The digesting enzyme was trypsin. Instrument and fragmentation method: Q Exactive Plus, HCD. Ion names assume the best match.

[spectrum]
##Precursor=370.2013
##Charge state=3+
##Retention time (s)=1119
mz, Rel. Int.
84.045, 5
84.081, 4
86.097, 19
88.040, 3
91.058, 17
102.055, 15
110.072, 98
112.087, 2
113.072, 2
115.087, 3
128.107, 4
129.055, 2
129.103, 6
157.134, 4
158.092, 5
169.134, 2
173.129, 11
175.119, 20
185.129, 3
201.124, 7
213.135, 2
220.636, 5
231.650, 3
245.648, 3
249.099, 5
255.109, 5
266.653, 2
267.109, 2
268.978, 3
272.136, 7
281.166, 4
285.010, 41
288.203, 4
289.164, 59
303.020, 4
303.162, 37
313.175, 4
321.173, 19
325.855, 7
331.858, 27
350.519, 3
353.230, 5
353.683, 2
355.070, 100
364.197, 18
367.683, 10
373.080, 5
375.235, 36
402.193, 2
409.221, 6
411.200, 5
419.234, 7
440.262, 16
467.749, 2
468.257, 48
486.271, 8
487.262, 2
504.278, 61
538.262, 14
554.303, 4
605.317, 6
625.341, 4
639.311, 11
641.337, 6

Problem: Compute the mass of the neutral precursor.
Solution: It is 1107.582 Da, since (m/z − 1.00728) × 3 gives that value.

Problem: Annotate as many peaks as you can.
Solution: y1 +R (175.12), y2 +L (288.20), y3 +S (375.24), y4 +E (504.28), y5 +H (641.34), y5^2+ (321.17), y7^2+ +PV (419.23), y8^3+ +R (331.86), b2 +DR (272.14), b4 +PV (468.26), b5 +H (605.32), b5^2+ (303.16), b6^2+ +E (367.68), b7^2+ +S (411.20), y1-17 (158.09), y4-18 (486.27), b2-17 (255.11), b7-18^2+ (402.19), a1 (88.04), a4 (440.26), precursor-18^3+ (364.20), internal SL-28 (173.13), internal SL (201.12), internal HE-18 (249.10), internal HE (267.11), internal RPV (353.23), E-18 immonium (84.05), L/I immonium (86.10), E immonium (102.06), H immonium (110.07), R-17 immonium (112.09)

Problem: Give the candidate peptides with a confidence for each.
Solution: DRPVHESLR
Est. probability: 0.99